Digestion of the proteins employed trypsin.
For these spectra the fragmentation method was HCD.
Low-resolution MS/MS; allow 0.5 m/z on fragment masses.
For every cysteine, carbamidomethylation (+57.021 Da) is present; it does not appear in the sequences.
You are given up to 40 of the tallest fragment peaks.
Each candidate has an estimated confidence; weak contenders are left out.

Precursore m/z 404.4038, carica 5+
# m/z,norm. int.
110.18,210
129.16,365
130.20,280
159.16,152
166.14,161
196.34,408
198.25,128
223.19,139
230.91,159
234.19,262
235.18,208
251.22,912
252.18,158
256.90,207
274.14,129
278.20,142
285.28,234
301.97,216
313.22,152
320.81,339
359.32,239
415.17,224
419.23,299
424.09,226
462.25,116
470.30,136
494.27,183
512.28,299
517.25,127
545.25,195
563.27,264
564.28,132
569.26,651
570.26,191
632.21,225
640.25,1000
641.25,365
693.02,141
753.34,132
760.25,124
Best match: LHPASGADSKDWLAGPHMK, 0.99
Molecular formula: C89H136N26O26S
Precursor mass error: -0.7 ppm
Precursor neutral mass: 2016.983 Da
Order taken from the database: L1-H2, P3-A4, S5-G6, D8-D11, M18-K19
Ion assignments:
640.25,y6
251.22,b2
569.26,y5
641.25,y6 isotope
129.16,y1-H2O
320.81,y6++
419.23,b4
512.28,y4
563.27,b6
285.28,y5++
415.17,y3
110.18,H immonium
545.25,b6-H2O
570.26,y5 isotope
494.27,y4-H2O
159.16,W immonium
278.20,y2
693.02,y12++
223.19,a2
470.30,y8++
753.34,y7
564.28,b6 isotope